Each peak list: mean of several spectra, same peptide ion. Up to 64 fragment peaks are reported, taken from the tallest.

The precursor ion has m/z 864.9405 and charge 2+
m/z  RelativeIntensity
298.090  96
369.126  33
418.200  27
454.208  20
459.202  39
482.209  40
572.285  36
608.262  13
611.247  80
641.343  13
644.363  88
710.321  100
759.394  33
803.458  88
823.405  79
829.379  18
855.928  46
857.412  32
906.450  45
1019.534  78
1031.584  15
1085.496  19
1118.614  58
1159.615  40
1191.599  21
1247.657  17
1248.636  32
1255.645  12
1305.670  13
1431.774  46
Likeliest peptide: HC(cam)ALEVLFDLLNER
Est. probability: 99%
Modifications: carbamidomethylation on C2
Monoisotopic mass: 1727.8665 Da
Intensity explained: 69%
Bond coverage: 9 of 13
Stretches of unproven order: H1-C2, N12-R14
Interpreted peaks:
- 418.200: y3 +NER
- 644.363: y5 +LL
- 759.394: y6 +D
- 906.450: y7 +F
- 1019.534: y8 +L
- 1118.614: y9 +V
- 1247.657: y10 +E
- 1431.774: y12 +AL
- 298.090: b2 +HC(cam)
- 369.126: b3 +A
- 482.209: b4 +L
- 611.247: b5 +E
- 710.321: b6 +V
- 823.405: b7 +L
- 1085.496: b9 +FD
- 855.928: parent-H2O++

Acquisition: The sample was prepared from Zea mays. The experiment used CID for fragmentation.